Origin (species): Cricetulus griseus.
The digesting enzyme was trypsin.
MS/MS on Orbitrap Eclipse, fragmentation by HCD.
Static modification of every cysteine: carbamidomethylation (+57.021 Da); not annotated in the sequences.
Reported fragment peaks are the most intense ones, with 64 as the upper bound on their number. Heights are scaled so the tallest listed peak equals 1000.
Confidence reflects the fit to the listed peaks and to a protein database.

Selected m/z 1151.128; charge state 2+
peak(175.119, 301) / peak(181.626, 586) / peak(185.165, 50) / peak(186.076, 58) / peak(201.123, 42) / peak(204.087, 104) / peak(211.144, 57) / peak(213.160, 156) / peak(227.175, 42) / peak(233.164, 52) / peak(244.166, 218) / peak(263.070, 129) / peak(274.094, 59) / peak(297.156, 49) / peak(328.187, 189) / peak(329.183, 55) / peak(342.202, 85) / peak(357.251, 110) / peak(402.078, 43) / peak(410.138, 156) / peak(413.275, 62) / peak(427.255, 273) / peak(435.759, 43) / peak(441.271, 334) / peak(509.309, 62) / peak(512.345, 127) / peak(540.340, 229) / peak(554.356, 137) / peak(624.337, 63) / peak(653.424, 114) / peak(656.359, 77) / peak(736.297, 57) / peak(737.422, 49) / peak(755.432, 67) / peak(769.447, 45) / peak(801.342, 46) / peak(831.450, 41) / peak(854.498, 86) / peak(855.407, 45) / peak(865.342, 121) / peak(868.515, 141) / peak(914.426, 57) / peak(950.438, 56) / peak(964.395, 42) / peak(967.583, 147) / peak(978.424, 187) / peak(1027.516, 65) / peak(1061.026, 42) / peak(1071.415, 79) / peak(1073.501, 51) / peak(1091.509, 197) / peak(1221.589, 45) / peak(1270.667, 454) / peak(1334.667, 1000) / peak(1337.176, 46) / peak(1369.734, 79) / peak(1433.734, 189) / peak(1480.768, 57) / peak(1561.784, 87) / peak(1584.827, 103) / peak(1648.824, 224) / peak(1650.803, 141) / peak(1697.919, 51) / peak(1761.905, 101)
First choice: VLVDILSQVPESM(ox)FQEILPK [probable, 90%]
Theoretical neutral mass: 2300.2338 Da
Share of listed intensity explained: 55%
Protein: Myb-binding protein 1A isoform X3 (Mybbp1a, A0A9J7GDD4)
Taxon: Cricetulus griseus
Order taken from the database: V1-L2, V3-D4, P10-I17, P19-K20
Peak annotations:
| m/z | ion |
|---|---|
| 244.166 | y(2) |
| 357.251 | y(3) |
| 1334.667 | y(11) |
| 1433.734 | y(12) |
| 1561.784 | y(13) |
| 1648.824 | y(14) |
| 1761.905 | y(15) |
| 213.160 | b(2) |
| 427.255 | b(4) |
| 540.340 | b(5) |
| 653.424 | b(6) |
| 868.515 | b(8) |
| 967.583 | b(9) |
| 1270.667 | y(11)-CH4SO |
| 1369.734 | y(12)-CH4SO |
| 1584.827 | y(14)-CH4SO |
| 1697.919 | y(15)-CH4SO |
| 185.165 | a(2) |
| 512.345 | a(5) |
| 328.187 | LVD internal |
| 329.183 | LSQ internal |
| 342.202 | DIL internal |
| 441.271 | LVDI internal |
| 736.297 | PESM(ox)FQ internal |